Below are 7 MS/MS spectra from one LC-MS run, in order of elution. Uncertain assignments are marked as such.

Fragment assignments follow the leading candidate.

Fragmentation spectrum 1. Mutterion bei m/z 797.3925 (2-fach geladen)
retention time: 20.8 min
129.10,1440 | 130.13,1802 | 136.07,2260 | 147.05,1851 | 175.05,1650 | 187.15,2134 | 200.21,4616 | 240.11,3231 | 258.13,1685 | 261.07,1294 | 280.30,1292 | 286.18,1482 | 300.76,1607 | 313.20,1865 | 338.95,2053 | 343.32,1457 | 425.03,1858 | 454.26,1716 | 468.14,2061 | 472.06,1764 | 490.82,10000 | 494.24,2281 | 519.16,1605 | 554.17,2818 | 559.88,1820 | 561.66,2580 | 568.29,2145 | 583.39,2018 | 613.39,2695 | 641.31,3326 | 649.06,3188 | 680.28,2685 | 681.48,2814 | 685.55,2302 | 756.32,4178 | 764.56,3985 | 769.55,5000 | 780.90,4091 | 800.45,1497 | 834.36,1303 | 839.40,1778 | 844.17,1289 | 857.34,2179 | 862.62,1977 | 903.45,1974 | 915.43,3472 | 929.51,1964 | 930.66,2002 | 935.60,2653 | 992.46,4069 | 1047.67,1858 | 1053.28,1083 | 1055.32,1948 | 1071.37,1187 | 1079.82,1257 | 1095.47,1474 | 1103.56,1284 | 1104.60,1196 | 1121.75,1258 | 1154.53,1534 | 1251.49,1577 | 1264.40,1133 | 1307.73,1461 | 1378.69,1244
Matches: unknown

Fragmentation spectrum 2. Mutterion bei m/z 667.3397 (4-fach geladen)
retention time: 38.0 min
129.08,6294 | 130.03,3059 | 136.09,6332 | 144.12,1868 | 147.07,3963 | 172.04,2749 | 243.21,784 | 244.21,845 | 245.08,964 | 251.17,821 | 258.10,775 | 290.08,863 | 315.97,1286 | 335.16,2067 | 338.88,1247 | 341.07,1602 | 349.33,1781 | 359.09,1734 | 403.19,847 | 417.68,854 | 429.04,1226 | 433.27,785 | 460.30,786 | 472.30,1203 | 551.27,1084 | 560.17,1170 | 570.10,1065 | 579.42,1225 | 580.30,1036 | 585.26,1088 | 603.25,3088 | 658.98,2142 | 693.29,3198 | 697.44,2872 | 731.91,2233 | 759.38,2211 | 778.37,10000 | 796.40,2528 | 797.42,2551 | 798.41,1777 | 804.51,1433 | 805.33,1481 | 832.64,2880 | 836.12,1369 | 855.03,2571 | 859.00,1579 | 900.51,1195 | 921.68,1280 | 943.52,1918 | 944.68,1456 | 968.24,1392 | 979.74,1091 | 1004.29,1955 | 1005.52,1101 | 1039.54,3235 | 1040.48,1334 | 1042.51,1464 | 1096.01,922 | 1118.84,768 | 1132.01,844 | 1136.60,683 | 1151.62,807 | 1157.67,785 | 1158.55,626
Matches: not identified

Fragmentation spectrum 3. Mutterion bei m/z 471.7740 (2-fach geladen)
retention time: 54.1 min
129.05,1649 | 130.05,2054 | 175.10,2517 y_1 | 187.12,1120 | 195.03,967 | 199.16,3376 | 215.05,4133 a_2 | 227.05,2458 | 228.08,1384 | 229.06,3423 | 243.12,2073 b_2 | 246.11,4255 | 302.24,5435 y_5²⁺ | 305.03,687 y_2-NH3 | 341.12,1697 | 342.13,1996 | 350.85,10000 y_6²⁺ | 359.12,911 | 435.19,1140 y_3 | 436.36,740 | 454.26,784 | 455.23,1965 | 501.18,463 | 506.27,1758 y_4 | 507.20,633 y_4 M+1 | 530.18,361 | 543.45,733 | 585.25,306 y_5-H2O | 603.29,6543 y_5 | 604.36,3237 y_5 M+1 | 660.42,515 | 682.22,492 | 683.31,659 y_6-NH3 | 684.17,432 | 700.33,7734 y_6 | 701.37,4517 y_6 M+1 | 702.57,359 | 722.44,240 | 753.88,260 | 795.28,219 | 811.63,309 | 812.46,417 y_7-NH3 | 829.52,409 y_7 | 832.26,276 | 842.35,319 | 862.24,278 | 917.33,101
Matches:
* IEPPALFR (prob. 95%)
Mods: none | Calculated mass: 941.5335 Da | Precursor error: -0.0 ppm | Residues the ladder does not order: L6-F7

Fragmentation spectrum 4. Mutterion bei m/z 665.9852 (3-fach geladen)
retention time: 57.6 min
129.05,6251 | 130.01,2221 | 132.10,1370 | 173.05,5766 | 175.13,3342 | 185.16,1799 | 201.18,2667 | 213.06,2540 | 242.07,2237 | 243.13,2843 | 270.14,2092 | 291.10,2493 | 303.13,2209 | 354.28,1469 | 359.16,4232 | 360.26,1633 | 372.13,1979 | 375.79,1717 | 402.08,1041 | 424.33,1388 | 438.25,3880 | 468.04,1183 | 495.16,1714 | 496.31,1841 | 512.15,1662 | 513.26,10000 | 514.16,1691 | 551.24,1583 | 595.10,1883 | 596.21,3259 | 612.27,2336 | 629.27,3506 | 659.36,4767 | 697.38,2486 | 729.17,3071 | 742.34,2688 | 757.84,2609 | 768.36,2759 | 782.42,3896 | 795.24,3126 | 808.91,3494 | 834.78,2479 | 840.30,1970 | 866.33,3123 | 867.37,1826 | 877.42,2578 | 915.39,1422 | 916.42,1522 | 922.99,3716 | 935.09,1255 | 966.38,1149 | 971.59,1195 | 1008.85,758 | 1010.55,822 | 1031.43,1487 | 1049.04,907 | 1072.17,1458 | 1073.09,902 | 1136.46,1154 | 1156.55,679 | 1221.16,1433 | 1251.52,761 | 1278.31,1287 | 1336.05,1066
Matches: unidentified

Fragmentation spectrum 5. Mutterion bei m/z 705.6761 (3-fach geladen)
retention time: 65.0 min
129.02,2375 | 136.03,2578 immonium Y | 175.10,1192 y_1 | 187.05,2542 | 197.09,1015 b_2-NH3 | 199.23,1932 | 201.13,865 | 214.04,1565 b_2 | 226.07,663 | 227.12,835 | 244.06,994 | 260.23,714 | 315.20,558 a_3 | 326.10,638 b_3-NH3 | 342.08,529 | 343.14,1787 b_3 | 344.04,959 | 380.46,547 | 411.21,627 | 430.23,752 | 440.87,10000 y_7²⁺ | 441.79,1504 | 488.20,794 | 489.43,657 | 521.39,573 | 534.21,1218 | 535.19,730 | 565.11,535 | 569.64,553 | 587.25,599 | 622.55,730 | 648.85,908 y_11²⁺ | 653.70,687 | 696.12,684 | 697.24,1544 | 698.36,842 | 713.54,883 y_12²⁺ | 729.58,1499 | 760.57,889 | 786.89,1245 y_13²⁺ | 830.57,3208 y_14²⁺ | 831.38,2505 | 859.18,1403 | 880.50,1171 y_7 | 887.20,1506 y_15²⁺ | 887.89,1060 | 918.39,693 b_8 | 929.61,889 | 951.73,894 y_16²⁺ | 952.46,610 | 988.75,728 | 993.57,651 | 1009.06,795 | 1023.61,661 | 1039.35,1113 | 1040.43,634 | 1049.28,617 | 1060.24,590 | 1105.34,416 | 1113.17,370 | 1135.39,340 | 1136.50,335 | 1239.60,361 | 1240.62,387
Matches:
* VNEISFEVDSDPRAAYFR (prob. 99%)
Mods: none | Calculated mass: 2114.0069 Da | Precursor error: -0.2 ppm | Residues the ladder does not order: V1-N2, D9-D11, P12-F17

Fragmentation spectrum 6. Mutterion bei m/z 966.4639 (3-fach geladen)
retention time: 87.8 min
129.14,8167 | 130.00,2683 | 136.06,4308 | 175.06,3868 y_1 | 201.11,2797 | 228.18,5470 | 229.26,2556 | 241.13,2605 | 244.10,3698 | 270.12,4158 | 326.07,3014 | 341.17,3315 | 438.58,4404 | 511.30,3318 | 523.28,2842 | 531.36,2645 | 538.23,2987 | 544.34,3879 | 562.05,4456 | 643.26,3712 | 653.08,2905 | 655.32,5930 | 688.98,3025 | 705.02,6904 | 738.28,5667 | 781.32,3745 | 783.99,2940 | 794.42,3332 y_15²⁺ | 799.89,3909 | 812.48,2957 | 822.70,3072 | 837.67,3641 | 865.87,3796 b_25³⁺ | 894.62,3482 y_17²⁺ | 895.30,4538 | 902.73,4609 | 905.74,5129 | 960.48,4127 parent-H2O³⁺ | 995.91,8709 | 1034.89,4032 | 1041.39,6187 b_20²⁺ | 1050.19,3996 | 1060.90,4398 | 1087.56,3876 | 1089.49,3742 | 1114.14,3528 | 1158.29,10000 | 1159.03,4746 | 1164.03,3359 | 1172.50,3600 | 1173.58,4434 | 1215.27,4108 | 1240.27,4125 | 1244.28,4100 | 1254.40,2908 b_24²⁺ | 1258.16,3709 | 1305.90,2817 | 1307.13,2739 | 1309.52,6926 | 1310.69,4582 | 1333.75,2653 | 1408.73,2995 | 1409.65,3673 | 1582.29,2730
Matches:
* ECNSECETITISKSGALNTVQGKNSQR (prob. 40%)

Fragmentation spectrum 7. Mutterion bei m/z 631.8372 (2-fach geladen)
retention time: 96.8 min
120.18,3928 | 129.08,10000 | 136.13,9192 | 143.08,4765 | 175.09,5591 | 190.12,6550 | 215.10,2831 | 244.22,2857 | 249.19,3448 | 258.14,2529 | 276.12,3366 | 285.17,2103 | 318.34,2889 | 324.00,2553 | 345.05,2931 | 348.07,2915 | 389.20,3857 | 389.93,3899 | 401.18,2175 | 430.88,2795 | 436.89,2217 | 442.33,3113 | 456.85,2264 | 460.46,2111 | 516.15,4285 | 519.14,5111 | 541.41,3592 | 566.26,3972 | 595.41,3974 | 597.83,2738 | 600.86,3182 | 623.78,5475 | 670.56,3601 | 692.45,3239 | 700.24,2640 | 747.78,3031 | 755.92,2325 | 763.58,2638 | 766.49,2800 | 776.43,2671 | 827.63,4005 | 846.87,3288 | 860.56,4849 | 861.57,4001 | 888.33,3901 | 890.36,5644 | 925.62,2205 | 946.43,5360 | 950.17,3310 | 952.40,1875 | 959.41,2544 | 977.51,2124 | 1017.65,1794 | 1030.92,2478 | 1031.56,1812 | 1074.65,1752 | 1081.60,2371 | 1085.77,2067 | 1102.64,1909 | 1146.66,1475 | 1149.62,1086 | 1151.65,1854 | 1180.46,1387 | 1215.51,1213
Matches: no peptide assigned

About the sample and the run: Origin (species): Xenopus laevis. Conditions of this sample: material: egg extract; extract: biotinylated H3.3 N-terminal tail peptide pull-down, streptavidin beads. The digesting enzyme was trypsin. Precursors were fragmented using HCD; instrument: Orbitrap Fusion. Low-resolution MS/MS; allow 0.5 m/z on fragment masses.